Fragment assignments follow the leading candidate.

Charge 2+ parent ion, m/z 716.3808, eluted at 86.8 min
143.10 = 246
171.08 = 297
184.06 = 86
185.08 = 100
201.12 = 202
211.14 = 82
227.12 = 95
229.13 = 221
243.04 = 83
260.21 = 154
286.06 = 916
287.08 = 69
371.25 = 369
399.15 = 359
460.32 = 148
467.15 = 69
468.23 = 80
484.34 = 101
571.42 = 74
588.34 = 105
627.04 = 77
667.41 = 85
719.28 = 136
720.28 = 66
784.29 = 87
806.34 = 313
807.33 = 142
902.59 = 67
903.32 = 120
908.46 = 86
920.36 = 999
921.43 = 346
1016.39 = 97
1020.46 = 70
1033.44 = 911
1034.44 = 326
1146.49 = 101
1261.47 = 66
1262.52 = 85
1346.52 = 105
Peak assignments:
y2	260.21
y4	460.32
y5	588.34
y6	719.28
y7	806.34
y8	920.36
y9	1033.44
y10	1146.49
y11	1261.47
b2	171.08
b3	286.06
b4	399.15
y2-NH3	243.04
y5-NH3	571.42
y8-NH3	903.32
y9-NH3	1016.39
a2	143.10
a5	484.34
a4 or y3-H2O	371.25
y6 M+1	720.28
y7 M+1	807.33
y8 M+1	921.43
y9 M+1	1034.44
Interpretation: GLDILNSMQAELK [0.99]
Modified residues: none | Monoisotopic mass: 1430.7439 Da | Precursor error: +2.2 ppm | Share of listed intensity explained: 80% | Backbone bonds with an ion: 9 of 12 | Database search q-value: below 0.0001 | Organism: Filifactor alocis | Observed mass: 1430.747 Da | Residues whose order the peaks leave open: G1-L2, A10-E11, L12-K13

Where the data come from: The sample was sourced from Filifactor alocis. The sample: material: cells; medium: fastidious anaerobe agar; time: 3 days; extract: tryptic digest (PreOmics iST). For digestion, trypsin was used. Fragmentation by HCD; spectra measured on Orbitrap Fusion. Expect fragment mass errors of up to 0.5 m/z.